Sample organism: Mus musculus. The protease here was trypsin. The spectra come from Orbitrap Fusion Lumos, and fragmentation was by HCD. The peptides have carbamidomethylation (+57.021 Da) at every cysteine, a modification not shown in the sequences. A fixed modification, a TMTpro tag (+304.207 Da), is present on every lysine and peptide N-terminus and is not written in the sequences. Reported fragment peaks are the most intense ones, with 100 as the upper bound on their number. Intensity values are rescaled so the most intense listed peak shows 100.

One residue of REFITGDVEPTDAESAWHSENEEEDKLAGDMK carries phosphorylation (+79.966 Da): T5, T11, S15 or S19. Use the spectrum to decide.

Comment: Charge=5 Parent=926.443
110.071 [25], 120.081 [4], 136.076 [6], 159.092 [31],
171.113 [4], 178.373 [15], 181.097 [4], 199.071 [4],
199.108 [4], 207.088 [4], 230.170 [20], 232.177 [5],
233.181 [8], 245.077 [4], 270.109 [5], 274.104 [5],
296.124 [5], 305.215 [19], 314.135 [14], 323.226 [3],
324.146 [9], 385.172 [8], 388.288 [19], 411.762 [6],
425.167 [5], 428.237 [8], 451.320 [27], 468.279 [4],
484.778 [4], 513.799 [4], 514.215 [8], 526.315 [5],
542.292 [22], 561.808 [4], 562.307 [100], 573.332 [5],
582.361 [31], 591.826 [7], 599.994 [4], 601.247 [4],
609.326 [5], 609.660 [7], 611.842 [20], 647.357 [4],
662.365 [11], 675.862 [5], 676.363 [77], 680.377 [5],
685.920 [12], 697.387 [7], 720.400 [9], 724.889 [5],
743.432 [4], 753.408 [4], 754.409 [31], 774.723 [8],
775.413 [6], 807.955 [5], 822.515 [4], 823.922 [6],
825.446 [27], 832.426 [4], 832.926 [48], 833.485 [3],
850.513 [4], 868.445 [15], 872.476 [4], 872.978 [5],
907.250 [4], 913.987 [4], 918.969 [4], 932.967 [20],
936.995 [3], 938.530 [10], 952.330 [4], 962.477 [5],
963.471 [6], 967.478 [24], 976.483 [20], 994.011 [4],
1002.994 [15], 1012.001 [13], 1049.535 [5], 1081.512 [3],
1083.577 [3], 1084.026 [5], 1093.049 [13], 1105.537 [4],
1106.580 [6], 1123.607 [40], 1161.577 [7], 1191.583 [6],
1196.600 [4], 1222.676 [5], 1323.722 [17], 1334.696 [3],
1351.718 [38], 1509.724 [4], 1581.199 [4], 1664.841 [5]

The site that agrees with b15++ at 976.483 and b16++ at 1012.001 is S19 and not S15. There is a fit between b12++ at 832.926, b14++ at 932.967 and b15++ at 976.483 and S19, and none between b12++ at 832.926, b14++ at 932.967 and b15++ at 976.483 and T11. Compatible with b7++ at 562.307, b9++ at 676.363 and b12++ at 832.926: S19. Not compatible: T5. The site turns out to be S19: REFITGDVEPTDAESAWHS[+79.9663]ENEEEDKLAGDMK.

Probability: 0.95
Also possible: REFITGDVEPTDAES[+79.9663]AWHSENEEEDKLAGDMK [0.05]
Fragment assignments, assuming the first:
110.071	imm(H)
120.081	imm(F)
159.092	imm(W)
171.113	internal-PT-CO
181.097	internal-PT-H2O
199.108	internal-PT
245.077	internal-ED
274.104	internal-TGD
296.124	internal-PTD-H2O
305.215	tag ion
314.135	internal-PTD
324.146	internal-WH
385.172	internal-PTDA
451.320	y1
514.215	internal-PTDAE
562.307	b7++
573.332	b2-NH3
582.361	y2
601.247	internal-PTDAES
611.842	b8++
676.363	b9++
685.920	y7++
697.387	y3
720.400	b3-NH3
724.889	b10++
743.432	y8++
754.409	y4
775.413	b11++
807.955	y9++
822.515	a4
823.922	b12-H2O++
825.446	y5
832.926	b12++
833.485	b4-NH3
850.513	b4
868.445	b13++
872.476	y10++
872.978	y10++ isotope
932.967	b14++
936.995	y11++
938.530	y6
967.478	b15-H2O++
976.483	b15++
994.011	y12++
1002.994	b16-H2O++
1012.001	b16++
1049.535	y13-H2O++
1093.049	y14-H3PO4++
1106.580	b7-NH3
1123.607	b7
1161.577	y15-H3PO4++
1222.676	b8
1323.722	a9
1334.696	b9-NH3
1351.718	b9
1664.841	b12